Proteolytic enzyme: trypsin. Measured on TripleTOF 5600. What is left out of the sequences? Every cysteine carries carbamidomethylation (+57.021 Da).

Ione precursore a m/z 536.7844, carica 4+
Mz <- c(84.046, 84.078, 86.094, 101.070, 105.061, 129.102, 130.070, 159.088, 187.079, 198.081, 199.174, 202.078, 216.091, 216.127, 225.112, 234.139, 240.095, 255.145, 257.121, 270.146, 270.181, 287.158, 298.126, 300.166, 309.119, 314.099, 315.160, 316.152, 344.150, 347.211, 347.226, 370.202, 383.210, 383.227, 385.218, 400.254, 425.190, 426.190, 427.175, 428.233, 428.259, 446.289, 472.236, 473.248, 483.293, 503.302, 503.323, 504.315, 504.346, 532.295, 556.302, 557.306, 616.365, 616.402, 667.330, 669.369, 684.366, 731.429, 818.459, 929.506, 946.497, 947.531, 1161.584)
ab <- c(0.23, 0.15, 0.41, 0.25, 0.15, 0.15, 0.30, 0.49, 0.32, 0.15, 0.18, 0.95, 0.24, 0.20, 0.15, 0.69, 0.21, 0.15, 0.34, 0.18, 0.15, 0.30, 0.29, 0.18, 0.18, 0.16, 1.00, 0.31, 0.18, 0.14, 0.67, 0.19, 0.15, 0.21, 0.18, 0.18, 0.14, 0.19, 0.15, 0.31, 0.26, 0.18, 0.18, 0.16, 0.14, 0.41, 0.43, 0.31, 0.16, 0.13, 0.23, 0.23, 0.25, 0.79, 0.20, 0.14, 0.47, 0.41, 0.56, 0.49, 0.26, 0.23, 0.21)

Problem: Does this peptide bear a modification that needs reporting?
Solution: No modification to report.

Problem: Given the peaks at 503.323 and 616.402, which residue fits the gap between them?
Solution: Spacing 113.079 -> leucine or isoleucine (L/I), residue mass 113.084.

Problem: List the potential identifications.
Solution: SNLIQQWLSQQSDLGVISK (0.99)

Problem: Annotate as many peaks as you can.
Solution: 315.16 is b3, 616.40 is y6, 347.23 is y3, 818.46 is y8, 929.51 is y9-NH3, 684.37 is b6, 503.32 is y5, 731.43 is y7, 86.09 is L/I immonium, 316.15 is internal SDL, 428.26 is b4, 101.07 is Q immonium, 556.30 is b5, 667.33 is b6-NH3, 400.25 is a4, 446.29 is y4, 129.10 is y1-H2O, 270.18 is internal LGV, 483.29 is internal LIQQ, 532.30 is precursor-H2O⁴⁺